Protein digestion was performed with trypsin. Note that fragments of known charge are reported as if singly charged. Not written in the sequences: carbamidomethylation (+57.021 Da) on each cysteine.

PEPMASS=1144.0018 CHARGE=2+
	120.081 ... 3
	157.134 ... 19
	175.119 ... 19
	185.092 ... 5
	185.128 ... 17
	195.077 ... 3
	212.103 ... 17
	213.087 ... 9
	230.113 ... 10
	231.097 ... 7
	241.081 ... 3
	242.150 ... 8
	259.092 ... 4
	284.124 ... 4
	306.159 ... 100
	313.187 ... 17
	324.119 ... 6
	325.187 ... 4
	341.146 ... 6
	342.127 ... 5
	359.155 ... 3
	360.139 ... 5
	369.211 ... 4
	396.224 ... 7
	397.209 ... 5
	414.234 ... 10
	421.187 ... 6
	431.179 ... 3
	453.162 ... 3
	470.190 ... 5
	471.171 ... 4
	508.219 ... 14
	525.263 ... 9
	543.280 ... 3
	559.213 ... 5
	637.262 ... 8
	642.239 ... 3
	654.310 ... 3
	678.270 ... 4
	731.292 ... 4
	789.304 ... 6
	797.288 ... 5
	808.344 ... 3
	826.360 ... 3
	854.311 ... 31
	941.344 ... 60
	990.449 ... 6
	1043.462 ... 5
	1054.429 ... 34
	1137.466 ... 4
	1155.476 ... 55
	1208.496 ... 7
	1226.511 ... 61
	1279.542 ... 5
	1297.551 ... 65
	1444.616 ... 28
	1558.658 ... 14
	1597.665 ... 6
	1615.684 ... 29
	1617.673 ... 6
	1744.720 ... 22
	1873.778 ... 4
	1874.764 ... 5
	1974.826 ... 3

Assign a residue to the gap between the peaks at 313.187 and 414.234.
Observed difference: 101.047. Matching residue: threonine (T). Residue mass: 101.048.

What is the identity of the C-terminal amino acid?
That is arginine (R).

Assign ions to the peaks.
mz,ion
120.081,F immonium
157.134,a2
175.119,y1
185.128,b2
212.103,internal-QT-H2O
213.087,internal-TE-H2O
230.113,internal-QT
231.097,internal-TE
241.081,internal-EE-H2O
242.150,internal-LQ
259.092,internal-EE
306.159,y2
313.187,b3
341.146,internal-QTE-H2O
342.127,internal-TEE-H2O
359.155,internal-QTE
360.139,internal-TEE
396.224,b4-H2O
397.209,b4-NH3
414.234,b4
421.187,y3
508.219,y4
525.263,b5-H2O
543.280,b5
637.262,y5
654.310,b6-H2O
797.288,y6
808.344,y15++
826.360,b8-NH3
854.311,y7
941.344,y8
990.449,b9
1054.429,y9
1137.466,y10-H2O
1155.476,y10
1208.496,y11-H2O
1226.511,y11
1279.542,y12-H2O
1297.551,y12
1444.616,y13
1558.658,y14
1597.665,y15-H2O
1615.684,y15
1744.720,y16
1873.778,y17
1974.826,y18

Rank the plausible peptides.
ALQTEEGNFAATLSGCESDMR (confidence 99%)

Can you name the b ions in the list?
b2, b3, b4, b5 and b9.